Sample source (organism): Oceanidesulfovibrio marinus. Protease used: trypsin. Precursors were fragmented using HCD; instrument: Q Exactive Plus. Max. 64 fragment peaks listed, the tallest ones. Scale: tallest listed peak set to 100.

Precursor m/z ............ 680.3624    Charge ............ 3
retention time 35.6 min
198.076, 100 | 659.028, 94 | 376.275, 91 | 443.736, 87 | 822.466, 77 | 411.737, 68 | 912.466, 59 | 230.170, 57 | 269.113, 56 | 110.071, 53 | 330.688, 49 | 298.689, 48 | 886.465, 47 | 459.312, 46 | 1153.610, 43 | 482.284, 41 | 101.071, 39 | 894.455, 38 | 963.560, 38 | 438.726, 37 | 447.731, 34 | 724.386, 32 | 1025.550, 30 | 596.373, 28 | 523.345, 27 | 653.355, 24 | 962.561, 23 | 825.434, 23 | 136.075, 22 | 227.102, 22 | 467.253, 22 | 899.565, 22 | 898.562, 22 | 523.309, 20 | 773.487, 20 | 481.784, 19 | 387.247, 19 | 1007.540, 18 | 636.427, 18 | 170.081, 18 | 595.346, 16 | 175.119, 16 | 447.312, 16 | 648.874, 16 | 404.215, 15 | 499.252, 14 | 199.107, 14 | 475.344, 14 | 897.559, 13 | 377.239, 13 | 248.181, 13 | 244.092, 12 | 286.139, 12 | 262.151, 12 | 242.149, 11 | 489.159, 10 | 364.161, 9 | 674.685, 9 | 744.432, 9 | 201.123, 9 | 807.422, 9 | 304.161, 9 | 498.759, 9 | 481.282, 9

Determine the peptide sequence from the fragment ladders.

Precursor record: m/z 680.3624 | charge 3+ | neutral mass 2038.065 Da.

Series: y; read from: C-terminus; start: water plus a proton (19.018):
y1 376.275: +357.257 = K(+229.16)
y2 523.309: +147.034 = M(+15.99)
y? 886.465: +363.156 = an open gap
What remains between the final y ion and the whole peptide (MH+)? 1152.61 = an open gap

b ladder, starting at 1.007 for a proton, read from the N-terminus:
b1 377.239: +376.232 = F with the terminal +229.16
b3 595.346: +218.107 = a gap that may be A + F (this step gives no order)
b4 724.386: +129.040 = E
b5 825.434: +101.048 = T
b6 912.466: +87.032 = S
b7 1025.550: +113.084 = L/I
b8 1153.610: +128.060 = Q

Sequence with mass gaps: [TMT6plex]-F{218.107}ETSLQ{363.156}M[Oxidation]K[TMT6plex]. Any L could be I.

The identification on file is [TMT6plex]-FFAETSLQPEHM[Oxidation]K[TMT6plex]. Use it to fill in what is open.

FA weighs 218.106, for the gap of 218.107.
PEH weighs 363.154, for the gap of 363.156.
Whole peptide: calculated 2038.060 Da, measured 2038.065.

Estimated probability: 99%
Interpreted peaks: 376.28: y1; 523.31: y2; 330.69: y3++; 886.47: y5; 443.74: y5++; 377.24: b1; 595.35: b3; 724.39: b4; 825.43: b5; 912.47: b6; 1025.55: b7; 1153.61: b8; 459.31: y2-CH4SO; 596.37: y3-CH4SO; 298.69: y3-CH4SO++; 822.47: y5-CH4SO; 411.74: y5-CH4SO++; 498.76: y6-H2O++; 499.25: y6-NH3++; 807.42: b5-H2O; 894.46: b6-H2O; 1007.54: b7-H2O; 659.03: prec-CH4SO+++; 674.69: prec-NH3+++; 364.16: int PEH; 101.07: immonium Q; 110.07: immonium H; 230.17: whole tag